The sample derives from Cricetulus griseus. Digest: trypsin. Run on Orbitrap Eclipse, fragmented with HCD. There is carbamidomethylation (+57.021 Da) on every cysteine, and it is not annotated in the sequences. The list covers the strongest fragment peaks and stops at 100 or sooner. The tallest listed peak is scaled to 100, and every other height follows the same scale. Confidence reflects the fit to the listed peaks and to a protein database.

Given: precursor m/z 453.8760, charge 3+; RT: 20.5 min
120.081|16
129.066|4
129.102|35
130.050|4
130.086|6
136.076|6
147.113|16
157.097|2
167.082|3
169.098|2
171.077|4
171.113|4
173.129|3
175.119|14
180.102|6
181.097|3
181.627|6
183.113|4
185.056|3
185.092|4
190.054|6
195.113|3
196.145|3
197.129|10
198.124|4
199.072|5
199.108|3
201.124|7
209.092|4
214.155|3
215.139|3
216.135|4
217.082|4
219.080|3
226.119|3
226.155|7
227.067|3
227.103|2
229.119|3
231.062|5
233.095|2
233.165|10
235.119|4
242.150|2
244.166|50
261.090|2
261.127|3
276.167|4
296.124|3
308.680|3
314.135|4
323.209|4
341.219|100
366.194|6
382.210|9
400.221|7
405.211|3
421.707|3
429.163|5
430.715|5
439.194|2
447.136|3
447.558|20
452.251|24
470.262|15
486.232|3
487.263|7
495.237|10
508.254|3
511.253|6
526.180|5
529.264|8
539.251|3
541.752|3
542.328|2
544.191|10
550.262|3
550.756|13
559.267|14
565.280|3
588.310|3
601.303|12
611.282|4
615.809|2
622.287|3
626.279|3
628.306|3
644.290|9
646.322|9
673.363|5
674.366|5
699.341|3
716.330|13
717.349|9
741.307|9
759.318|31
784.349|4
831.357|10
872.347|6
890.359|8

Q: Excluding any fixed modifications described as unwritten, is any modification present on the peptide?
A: None to report.

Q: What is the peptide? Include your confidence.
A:
1. KSPSEDDMEPPK (very strong)

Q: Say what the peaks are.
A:
129.102  y1-H2O
130.086  y1-NH3
147.113  y1
157.097  b3++
167.082  internal-SP-H2O
171.113  y3++
185.092  internal-SP
195.113  internal-PP
198.124  b2-H2O
199.072  internal-SE-H2O
199.108  b2-NH3
209.092  internal-EP-H2O
216.135  b2
217.082  internal-SE
226.155  y2-H2O
227.103  internal-EP
231.062  internal-DD
233.095  internal-ME-CO
244.166  y2
261.090  internal-ME
314.135  b6-NH3++
323.209  y3-H2O
341.219  y3
382.210  b4-H2O
400.221  b4
429.163  internal-PSED
447.136  internal-SEDD
452.251  y4-H2O
470.262  y4
511.253  b5-H2O
529.264  b5
544.191  internal-PSEDD
601.303  y5
626.279  b6-H2O
644.290  b6
716.330  y6
741.307  b7-H2O
759.318  b7
831.357  y7
872.347  b8-H2O
890.359  b8

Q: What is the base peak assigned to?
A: The ion y3 gives the peak at m/z 341.219; it corresponds to the last 3 residues (PPK), charge 1+.